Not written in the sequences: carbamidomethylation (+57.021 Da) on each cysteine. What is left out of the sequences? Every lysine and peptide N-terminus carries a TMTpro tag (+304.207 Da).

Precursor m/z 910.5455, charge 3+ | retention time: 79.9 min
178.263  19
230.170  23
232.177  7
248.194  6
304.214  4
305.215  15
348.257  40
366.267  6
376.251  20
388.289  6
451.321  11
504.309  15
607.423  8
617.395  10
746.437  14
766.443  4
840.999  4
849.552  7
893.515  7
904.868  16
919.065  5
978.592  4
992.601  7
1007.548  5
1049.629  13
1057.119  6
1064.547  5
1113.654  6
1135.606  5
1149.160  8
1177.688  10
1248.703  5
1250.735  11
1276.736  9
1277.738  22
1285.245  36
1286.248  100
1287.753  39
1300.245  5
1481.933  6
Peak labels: 451.321: y1 +K; 607.423: y2 +R; 304.214: y2++; 849.552: y4 +IE; 978.592: y5 +E; 1049.629: y6 +A; 1481.933: y7 +K; 919.065: y10++ +NQI; 992.601: y11++ +F; 1057.119: y12++ +E; 1113.654: y13++ +L; 1177.688: y14++ +Q; 376.251: b1 +A; 504.309: b2 +Q; 617.395: b3 +L; 746.437: b4 +E; 893.515: b5 +F; 1007.548: b6 +N; 1135.606: b7 +Q; 1248.703: b8 +I; 840.999: b9++ +K; 348.257: a1; 904.868: precursor-NH3+++; 305.215: cleaved tag
Candidate peptides:
1. AQLEFNQIKAEIERK (confidence 99%)
Theoretical neutral mass: 2728.6057 Da; Precursor mass error: +3.3 ppm; Bond coverage: 13 of 14; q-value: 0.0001; Residues whose order the peaks leave open: I12-E13

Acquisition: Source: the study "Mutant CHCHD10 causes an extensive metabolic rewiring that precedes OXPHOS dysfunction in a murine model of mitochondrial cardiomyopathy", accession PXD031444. Sample source (organism): Mus musculus. Recorded for this sample: material: heart. Enzyme: trypsin. Mass spectrometer Orbitrap Fusion Lumos, fragmentation HCD.